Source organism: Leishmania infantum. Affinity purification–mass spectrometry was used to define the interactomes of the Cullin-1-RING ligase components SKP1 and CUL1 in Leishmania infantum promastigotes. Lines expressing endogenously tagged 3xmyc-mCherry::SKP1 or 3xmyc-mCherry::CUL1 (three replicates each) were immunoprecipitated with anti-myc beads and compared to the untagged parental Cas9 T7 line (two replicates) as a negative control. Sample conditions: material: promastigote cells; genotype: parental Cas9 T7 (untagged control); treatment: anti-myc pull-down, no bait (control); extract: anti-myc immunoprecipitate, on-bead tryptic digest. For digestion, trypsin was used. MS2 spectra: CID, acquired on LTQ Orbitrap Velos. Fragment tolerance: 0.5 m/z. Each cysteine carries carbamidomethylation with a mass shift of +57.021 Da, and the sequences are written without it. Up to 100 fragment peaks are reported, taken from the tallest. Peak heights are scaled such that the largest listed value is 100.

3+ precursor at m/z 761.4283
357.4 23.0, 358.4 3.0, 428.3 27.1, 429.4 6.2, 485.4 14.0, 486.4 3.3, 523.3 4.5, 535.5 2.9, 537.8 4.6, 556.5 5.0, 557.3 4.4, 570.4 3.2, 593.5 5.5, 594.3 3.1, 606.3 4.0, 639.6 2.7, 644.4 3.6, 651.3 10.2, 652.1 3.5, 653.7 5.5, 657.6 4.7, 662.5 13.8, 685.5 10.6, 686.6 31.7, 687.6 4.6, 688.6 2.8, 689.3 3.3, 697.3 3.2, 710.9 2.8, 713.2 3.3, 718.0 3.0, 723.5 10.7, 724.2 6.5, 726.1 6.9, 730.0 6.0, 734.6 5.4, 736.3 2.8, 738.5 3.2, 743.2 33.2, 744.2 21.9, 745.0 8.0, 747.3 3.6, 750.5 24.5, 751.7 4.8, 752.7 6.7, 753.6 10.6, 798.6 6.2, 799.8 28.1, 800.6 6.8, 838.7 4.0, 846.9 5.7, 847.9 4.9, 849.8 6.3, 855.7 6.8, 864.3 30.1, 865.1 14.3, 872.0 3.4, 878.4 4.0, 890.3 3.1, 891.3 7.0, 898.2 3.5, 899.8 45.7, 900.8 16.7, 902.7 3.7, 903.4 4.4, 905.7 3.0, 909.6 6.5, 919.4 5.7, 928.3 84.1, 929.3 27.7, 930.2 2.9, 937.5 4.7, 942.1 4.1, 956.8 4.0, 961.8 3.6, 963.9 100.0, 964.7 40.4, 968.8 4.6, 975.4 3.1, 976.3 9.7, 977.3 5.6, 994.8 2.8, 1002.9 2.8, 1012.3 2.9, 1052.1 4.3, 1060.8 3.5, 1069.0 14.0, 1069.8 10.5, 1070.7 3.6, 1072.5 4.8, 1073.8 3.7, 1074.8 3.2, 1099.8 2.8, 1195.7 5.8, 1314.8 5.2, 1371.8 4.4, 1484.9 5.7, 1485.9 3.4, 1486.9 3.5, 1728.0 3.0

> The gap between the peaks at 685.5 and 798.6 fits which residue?
For a gap of 113.1, the match is leucine or isoleucine (L/I), with residue mass 113.1.

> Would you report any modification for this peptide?
None to report.

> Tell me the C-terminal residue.
K, lysine.

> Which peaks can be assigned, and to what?
y3 357.4, y4 428.3, y5 485.4, y6 556.5, y7 685.5, y8 798.6, y10 968.8, b8 838.7, b9 909.6, b10 1072.5, b12 1314.8, b13 1371.8, b13++ 686.6, b14 1484.9, b14++ 743.2, b15++ 799.8, b16++ 864.3, b17++ 899.8, b18++ 928.3, b19++ 963.9, b21++ 1069.0, y3 isotope 358.4, y4 isotope 429.4, y5 isotope 486.4, b14 isotope 1485.9

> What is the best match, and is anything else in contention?
VPLTAVQEAYLEGLLEAGAPLK
Probability correct: 99%

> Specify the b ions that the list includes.
b8, b9, b10, b12, b13, b14, b15, b16, b17, b18, b19 and b21.